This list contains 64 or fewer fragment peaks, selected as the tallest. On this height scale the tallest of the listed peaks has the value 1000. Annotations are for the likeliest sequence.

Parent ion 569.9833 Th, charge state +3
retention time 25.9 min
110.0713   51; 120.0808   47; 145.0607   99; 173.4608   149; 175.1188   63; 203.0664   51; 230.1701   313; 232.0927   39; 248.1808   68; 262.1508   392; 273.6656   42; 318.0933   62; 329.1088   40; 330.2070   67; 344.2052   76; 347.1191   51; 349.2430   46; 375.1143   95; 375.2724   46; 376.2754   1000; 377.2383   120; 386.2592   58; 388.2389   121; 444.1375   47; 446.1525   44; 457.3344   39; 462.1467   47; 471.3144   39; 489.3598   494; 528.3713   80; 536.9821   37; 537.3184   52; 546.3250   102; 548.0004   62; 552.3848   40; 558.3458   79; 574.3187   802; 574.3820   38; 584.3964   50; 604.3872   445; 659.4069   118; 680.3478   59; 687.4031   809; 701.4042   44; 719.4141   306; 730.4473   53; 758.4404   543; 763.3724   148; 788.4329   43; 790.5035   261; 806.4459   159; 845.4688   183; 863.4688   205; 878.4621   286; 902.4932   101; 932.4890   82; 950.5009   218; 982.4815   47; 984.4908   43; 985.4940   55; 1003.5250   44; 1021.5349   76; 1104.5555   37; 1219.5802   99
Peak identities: 376.2754 y1 | 489.3598 y2 | 604.3872 y3 | 719.4141 y4 | 806.4459 y5 | 863.4688 y6 | 950.5009 y7 | 1021.5349 y8 | 388.2389 b2 | 574.3187 b3 | 687.4031 b4 | 758.4404 b5 | 845.4688 b6 | 902.4932 b7 | 1104.5555 b9 | 1219.5802 b10 | 701.4042 y4-H2O | 788.4329 y5-H2O | 932.4890 y7-H2O | 1003.5250 y8-H2O | 546.3250 a3 | 659.4069 a4 | 730.4473 a5 | 145.0607 int SG | 203.0664 int SD | 232.0927 int SGS | 318.0933 int SDD | 347.1191 int SGSD | 375.1143 int GSDD | 230.1701 tag ion
Ranking:
- (tmt)-GTWLASGSDDLK(tmt) (secure, 99%)
PTMs: a TMT 6/10/11-plex tag on the N-terminus and a TMT 6/10/11-plex tag on K12
Chemical formula: C70[13C]8H124N16[15N]2O24
Theoretical neutral mass: 1706.9245 Da
Error: +2.1 ppm
Share of listed intensity explained: 71%
Cleavages seen: 10 of 11
Order not shown by the fragments: G1-T2

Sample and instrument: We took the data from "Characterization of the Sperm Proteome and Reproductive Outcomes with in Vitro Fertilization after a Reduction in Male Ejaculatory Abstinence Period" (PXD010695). Derived from Homo sapiens. Recorded for this sample: material: sperm from semen; clinical group: normal. Digestion of the proteins employed trypsin. Mass spectrometer Orbitrap Fusion, fragmentation HCD.